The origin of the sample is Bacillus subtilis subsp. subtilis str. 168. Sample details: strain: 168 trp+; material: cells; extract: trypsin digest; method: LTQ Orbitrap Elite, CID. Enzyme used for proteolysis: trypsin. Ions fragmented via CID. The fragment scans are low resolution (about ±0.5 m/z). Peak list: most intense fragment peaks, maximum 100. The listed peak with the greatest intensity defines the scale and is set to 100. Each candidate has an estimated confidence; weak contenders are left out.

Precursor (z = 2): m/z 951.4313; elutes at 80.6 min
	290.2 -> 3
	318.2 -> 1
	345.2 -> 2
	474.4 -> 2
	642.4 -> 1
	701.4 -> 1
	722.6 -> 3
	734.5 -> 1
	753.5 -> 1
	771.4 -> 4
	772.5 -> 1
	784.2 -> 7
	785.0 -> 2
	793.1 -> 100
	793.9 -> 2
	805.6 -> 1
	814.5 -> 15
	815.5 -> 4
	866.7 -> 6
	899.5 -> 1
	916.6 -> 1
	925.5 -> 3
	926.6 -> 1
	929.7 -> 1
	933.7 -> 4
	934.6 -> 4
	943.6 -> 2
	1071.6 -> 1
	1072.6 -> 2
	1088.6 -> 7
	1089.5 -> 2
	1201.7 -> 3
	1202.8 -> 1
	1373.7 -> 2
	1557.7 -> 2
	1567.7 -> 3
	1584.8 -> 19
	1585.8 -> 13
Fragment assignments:
- y4, 474.4
- y7 +PNE, 814.5
- y10 +EEE, 1201.7
- y14, 1584.8
- y14++, 793.1
- y15++ +F, 866.7
- b2 +[Carbamidomethyl]-IF, 318.2
- b6, 701.4
- b9 +EEE, 1088.6
- b13, 1557.7
- y8-H2O, 925.5
- y14-NH3, 1567.7
- b9-NH3, 1071.6
- a2, 290.2
- y7 13C, 815.5
- b9 13C, 1089.5
- y10 13C, 1202.8
- y14 13C, 1585.8
Best candidate: [Carbamidomethyl]-IFPNGDEEEPNEEGLR - fairly confident
PTMs: carbamidomethylation on the N-terminus; Precursor mass error: +2.2 ppm; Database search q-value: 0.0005; Protein match: Aryl-phospho-beta-D-glucosidase BglH (bglH, P40740); Protein positions: 92-107; Observed mass: 1900.848 Da; Stretches of unproven order: P3-D6, P10-E12, G14-R16